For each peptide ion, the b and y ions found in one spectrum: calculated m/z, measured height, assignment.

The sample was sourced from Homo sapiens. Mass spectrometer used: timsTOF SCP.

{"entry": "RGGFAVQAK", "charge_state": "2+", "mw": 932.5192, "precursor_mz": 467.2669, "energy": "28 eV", "productMz": [716.384, 588.325, 489.257, 787.421, 418.220, 346.208, 218.150, 777.425, 445.277], "i": [999, 984, 796, 789, 781, 706, 608, 496, 278], "ion": ["b7", "b6", "b5", "b8", "b4", "y3", "y2", "y8", "y4"]}

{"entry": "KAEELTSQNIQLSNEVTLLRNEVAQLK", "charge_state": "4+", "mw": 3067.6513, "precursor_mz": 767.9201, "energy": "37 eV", "productMz": [1000.021, 857.478, 501.249, 978.050, 329.182, 756.941, 444.227, 672.356, 692.420, 557.791, 813.962, 914.020, 642.885, 571.309, 1242.632, 759.388, 459.293, 1001.490, 887.447, 801.446], "i": [999, 865, 841, 655, 540, 531, 478, 469, 449, 435, 435, 425, 411, 392, 368, 349, 320, 315, 234, 186], "ion": ["b18^2", "y15^2", "b9^2", "y17^2", "b3", "y13^2", "b8^2", "b6", "y12^2", "b10^2", "y14^2", "y16^2", "y11^2", "b5", "b11", "b7", "y4", "b9", "b8", "y7"]}

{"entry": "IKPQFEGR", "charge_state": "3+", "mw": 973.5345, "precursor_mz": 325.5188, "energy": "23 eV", "productMz": [361.183, 636.310, 367.185, 431.233, 733.363, 508.251], "i": [999, 984, 932, 755, 725, 348], "ion": ["y3", "y5", "y6^2", "y7^2", "y6", "y4"]}

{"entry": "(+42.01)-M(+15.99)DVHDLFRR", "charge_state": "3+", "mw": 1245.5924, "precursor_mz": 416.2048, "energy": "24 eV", "productMz": [471.767, 529.281, 422.233, 296.190, 478.288, 305.080, 353.703, 706.399, 331.220, 591.373, 656.234], "i": [999, 934, 858, 561, 369, 319, 319, 271, 257, 257, 159], "ion": ["y7^2", "y8^2", "y6^2", "y4^2", "y3", "b2", "y5^2", "y5", "y2", "y4", "b5"]}

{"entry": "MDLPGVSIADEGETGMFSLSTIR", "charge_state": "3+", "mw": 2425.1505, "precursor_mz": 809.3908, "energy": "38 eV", "productMz": [1034.007, 389.251, 360.159, 589.367, 556.792, 476.283, 1112.577, 813.417, 1011.529, 823.467, 884.455, 999.482], "i": [999, 969, 651, 560, 515, 401, 401, 394, 386, 318, 76, 76], "ion": ["y20^2", "y3", "b3", "y5", "y10^2", "y4", "y10", "b8", "y9", "y7", "b9", "b10"]}

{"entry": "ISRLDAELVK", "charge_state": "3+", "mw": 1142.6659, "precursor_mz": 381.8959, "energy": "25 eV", "productMz": [515.798, 785.415, 357.224, 559.345, 246.181, 359.265, 470.309, 393.211, 585.336, 488.308, 898.499, 787.456, 656.373], "i": [999, 894, 607, 531, 511, 511, 449, 445, 406, 359, 301, 239, 201], "ion": ["y9^2", "b7", "b3", "y5", "y2", "y3", "b4", "b7^2", "b5", "y4", "b8", "y7", "b6"]}

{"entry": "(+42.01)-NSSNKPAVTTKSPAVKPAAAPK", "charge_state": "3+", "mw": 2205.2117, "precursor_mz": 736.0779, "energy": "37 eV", "productMz": [475.295, 982.034, 629.325, 518.811, 391.250, 949.583, 554.330, 826.952, 244.166, 341.716, 682.425, 852.530, 1036.615, 386.240, 1257.643, 781.493, 633.382], "i": [999, 681, 479, 445, 404, 370, 348, 348, 337, 337, 303, 296, 266, 247, 232, 120, 34], "ion": ["y10^2", "b20^2", "b12^2", "y11^2", "y8^2", "y10", "y6", "b16^2", "y2", "y7^2", "y7", "y9", "y11", "y4", "b12", "y8", "y13^2"]}

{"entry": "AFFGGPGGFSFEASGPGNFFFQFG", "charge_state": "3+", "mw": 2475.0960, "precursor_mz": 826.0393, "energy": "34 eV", "productMz": [351.166, 366.181, 498.235, 645.303, 838.388, 1570.696, 423.203, 925.420, 1117.510, 1072.489, 1204.542, 691.320, 1201.531, 634.298], "i": [999, 923, 761, 752, 752, 695, 685, 561, 533, 504, 495, 428, 219, 200], "ion": ["y3", "b3", "y4", "y5", "b9", "b17", "b4", "b10", "y10", "b11", "y11", "b8", "b12", "b7"]}

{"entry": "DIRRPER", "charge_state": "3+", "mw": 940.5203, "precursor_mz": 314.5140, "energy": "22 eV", "productMz": [401.214, 357.212, 271.164, 279.161, 385.219, 319.690, 384.212, 557.315, 304.162, 638.373, 541.320], "i": [999, 532, 452, 441, 426, 397, 376, 329, 247, 247, 200], "ion": ["y3", "y5^2", "b4^2", "y4^2", "b3", "b5^2", "b6^2", "y4", "y2", "b5", "b4"]}

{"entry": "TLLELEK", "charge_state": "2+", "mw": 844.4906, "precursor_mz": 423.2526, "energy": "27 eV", "productMz": [631.366, 389.239, 518.282, 570.350, 328.223], "i": [999, 820, 706, 570, 244], "ion": ["y5", "y3", "y4", "b5", "b3"]}

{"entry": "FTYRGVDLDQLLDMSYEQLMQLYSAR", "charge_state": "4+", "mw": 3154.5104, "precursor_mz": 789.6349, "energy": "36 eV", "productMz": [737.394, 598.291, 496.251, 839.405, 868.435, 609.336, 534.261], "i": [999, 901, 729, 729, 475, 459, 360], "ion": ["y6", "b10^2", "y4", "b7", "y7", "y5", "b9^2"]}

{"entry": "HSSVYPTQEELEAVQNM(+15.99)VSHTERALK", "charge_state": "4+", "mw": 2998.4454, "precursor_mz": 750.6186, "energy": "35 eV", "productMz": [715.364, 986.002, 736.339, 411.199, 636.299, 579.757, 800.417, 700.820, 1029.464, 651.335, 515.235, 1114.552, 574.262, 594.314, 864.939, 671.315, 921.481, 386.685, 1050.523, 764.899, 772.362, 1158.506, 717.425, 941.516, 1271.590, 900.421, 854.484, 1040.585], "i": [999, 970, 765, 748, 714, 702, 702, 668, 628, 599, 594, 582, 559, 559, 542, 508, 485, 468, 468, 445, 417, 382, 263, 245, 171, 148, 143, 126], "ion": ["y12^2", "y17^2", "b13^2", "b4", "b11^2", "b10^2", "y14^2", "b12^2", "b9", "y11^2", "b9^2", "y19^2", "b5", "y10^2", "y15^2", "b6", "y16^2", "b7^2", "y18^2", "y13^2", "b7", "b10", "y6", "y8", "b11", "b8", "y7", "y9"]}